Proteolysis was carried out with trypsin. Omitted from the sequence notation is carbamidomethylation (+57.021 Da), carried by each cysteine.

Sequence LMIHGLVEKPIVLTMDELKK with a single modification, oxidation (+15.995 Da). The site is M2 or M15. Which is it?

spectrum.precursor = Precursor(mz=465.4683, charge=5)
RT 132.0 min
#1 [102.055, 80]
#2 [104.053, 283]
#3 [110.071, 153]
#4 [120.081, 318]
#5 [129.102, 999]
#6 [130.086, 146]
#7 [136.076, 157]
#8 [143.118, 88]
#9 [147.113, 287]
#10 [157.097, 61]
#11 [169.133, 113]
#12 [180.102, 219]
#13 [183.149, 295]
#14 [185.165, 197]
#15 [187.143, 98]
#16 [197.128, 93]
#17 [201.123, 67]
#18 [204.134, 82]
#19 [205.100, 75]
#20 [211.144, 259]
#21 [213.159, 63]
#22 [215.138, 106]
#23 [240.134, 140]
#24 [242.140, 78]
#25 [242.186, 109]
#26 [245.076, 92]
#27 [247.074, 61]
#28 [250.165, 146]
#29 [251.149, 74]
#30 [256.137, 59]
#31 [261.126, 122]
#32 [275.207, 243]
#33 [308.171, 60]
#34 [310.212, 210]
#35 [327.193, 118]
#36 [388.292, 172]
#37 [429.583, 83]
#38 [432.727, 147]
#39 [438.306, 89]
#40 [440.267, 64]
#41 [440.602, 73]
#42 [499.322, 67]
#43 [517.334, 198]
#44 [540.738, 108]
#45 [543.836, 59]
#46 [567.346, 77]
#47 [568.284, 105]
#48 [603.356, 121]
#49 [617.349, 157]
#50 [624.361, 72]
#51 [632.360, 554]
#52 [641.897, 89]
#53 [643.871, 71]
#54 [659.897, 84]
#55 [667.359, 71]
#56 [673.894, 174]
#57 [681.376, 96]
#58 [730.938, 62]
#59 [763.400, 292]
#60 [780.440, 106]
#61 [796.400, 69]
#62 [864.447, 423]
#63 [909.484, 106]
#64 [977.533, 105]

Fits M2, not M15: b12²⁺ at 673.894, y6 at 763.400 and y7 at 864.447. The peptide is LM(+15.99)IHGLVEKPIVLTMDELKK, with the modification on M2.

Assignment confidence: high
Marked peaks: {"Imm-E": 102.055, "Imm-M": 104.053, "Imm-H": 110.071, "y1-H2O": 129.102, "y1-NH3": 130.086, "y1": 147.113, "internal PI-CO": 183.149, "internal LV-CO": 185.165, "internal LT-CO": 187.143, "b2-CH4SO": 197.128, "internal PI": 211.144, "internal LV": 213.159, "internal LT": 215.138, "internal LK": 242.186, "internal DE": 245.076, "internal MD": 247.074, "y4-H2O²⁺": 250.165, "internal IH": 251.149, "b4²⁺": 256.137, "b2": 261.126, "y2": 275.207, "y5-NH3²⁺": 308.171, "b3-CH4SO": 310.212, "y3": 388.292, "y11³⁺": 429.583, "y7²⁺": 432.727, "internal KPIV": 438.306, "y4-H2O": 499.322, "y4": 517.334, "b11²⁺": 624.361, "y5": 632.360, "y11²⁺": 643.871, "b12²⁺": 673.894, "b6": 681.376, "y6": 763.400, "b7": 780.440, "y7": 864.447, "b8": 909.484, "y8": 977.533}